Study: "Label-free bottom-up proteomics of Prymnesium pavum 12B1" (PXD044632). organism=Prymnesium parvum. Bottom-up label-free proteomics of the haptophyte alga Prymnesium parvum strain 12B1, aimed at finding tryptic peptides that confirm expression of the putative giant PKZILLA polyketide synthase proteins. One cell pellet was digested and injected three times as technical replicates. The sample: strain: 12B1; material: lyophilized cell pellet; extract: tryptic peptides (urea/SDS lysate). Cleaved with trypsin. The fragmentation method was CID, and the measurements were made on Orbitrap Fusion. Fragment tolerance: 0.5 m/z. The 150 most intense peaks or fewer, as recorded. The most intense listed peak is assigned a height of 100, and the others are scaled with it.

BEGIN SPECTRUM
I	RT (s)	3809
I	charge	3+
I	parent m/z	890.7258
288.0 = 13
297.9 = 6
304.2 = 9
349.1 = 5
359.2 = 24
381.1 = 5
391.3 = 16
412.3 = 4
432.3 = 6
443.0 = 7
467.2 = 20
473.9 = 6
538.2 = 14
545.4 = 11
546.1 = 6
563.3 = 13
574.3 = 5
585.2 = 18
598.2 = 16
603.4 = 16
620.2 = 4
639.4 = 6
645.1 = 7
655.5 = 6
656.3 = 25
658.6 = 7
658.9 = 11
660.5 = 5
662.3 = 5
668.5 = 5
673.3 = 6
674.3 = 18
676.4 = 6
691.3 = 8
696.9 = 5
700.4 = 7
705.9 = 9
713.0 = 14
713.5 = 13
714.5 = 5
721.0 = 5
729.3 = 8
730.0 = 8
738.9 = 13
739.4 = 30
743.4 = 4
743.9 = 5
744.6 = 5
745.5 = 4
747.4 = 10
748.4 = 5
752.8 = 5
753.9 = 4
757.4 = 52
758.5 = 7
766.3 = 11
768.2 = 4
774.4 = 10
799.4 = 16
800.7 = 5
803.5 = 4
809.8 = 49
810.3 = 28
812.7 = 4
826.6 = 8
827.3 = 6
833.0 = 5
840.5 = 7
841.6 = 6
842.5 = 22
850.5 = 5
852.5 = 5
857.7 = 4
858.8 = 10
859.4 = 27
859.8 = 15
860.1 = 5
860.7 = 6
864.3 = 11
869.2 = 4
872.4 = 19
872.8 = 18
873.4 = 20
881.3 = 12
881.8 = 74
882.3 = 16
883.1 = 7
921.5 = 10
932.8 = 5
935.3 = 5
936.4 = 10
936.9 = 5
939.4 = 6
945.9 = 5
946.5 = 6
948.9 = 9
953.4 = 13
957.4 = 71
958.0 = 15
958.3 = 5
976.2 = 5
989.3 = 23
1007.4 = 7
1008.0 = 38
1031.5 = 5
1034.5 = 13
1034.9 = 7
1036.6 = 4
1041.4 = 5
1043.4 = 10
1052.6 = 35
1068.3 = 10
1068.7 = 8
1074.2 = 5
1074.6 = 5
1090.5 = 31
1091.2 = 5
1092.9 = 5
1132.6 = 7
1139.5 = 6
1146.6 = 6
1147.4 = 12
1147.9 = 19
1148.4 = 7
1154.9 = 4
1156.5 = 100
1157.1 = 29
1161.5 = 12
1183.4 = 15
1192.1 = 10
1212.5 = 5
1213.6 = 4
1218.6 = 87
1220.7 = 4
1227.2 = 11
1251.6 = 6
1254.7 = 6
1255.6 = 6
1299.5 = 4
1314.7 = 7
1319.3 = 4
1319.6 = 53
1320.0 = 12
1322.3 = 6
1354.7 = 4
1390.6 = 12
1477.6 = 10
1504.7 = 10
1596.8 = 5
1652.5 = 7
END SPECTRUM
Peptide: SEAAPEATPVVSSQGNAQM[+15.9949]C[+57.0215]TFESR
Confidence: near certain
Molecular formula: C108H172N32O43S2 | Monoisotopic mass: 2669.1697 Da | Observed mass: 2669.156 Da | Order not fixed by the main ion series: S1-A3, P5-E6, P9-V10, S13-Q14, G15-A17, T21-F22, E23-R25
Identified fragments:
391.3	y3 +ESR
639.4	y5 +TF
799.4	y6 +C[+57.0215]
946.5	y7 +M[+15.9949]
658.9	y11(2+)
766.3	y13(2+) +SQ
809.8	y14(2+) +S
859.4	y15(2+) +V
957.4	y17(2+) +PV
1008.0	y18(2+) +T
1043.4	y19(2+) +A
1156.5	y21(2+) +PE
1192.1	y22(2+) +A
288.0	b3 +SEA
359.2	b4 +A
585.2	b6 +PE
656.3	b7 +A
757.4	b8 +T
953.4	b10 +PV
1052.6	b11 +V
1139.5	b12 +S
1354.7	b14 +SQ
1596.8	b17 +GNA
936.4	b19(2+) +QM[+15.9949]
1299.5	y11-NH3
1218.6	y23-H2O(2+)
739.4	b8-H2O
538.2	y4 or y8(2+)
1034.5	b11-H2O or y19-H2O(2+)
758.5	b8 iso1